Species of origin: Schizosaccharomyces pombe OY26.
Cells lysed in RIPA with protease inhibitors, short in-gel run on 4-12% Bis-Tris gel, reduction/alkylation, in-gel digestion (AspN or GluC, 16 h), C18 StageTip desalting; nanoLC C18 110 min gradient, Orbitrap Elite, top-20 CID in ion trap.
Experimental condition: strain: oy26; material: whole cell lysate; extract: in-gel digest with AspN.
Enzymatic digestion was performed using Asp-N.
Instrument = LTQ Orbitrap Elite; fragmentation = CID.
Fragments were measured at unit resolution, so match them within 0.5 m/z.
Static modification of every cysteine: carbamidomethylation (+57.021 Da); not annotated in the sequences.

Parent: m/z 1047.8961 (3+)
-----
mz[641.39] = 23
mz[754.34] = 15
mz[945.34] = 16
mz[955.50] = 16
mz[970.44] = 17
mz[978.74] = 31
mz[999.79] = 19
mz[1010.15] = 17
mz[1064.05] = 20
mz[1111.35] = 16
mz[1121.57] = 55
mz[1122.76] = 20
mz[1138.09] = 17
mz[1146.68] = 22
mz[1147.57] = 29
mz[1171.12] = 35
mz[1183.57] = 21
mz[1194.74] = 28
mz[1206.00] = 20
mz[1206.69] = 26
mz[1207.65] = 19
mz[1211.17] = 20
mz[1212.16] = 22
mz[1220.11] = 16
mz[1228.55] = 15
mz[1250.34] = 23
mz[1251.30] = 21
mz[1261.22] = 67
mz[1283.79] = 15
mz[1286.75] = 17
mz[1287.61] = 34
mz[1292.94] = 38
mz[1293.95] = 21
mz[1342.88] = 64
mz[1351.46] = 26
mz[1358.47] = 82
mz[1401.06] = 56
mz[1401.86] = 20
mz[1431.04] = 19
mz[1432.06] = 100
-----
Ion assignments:
y21++: 1138.09
y22++: 1194.74
y24++: 1286.75
y25++: 1351.46
y26++: 1401.06
b6: 641.39
b7: 754.34
b12: 1287.61
b18++: 978.74
b20++: 1064.05
b21++: 1121.57
b22++: 1171.12
b23++: 1206.00
b25++: 1292.94
Leading candidate: DLIVEAINKAGYEGKIKIGLDVASSEFYV (almost certain, 99%)
PTMs: none
Elemental formula: C144H229N33O45
Calculated monoisotopic mass: 3140.6645 Da
Share of listed intensity explained: 36%
Measured neutral mass: 3140.666 Da
Order not fixed by the main ion series: D1-I3, K9-Y12, E13-I18, G19-L20, E26-V29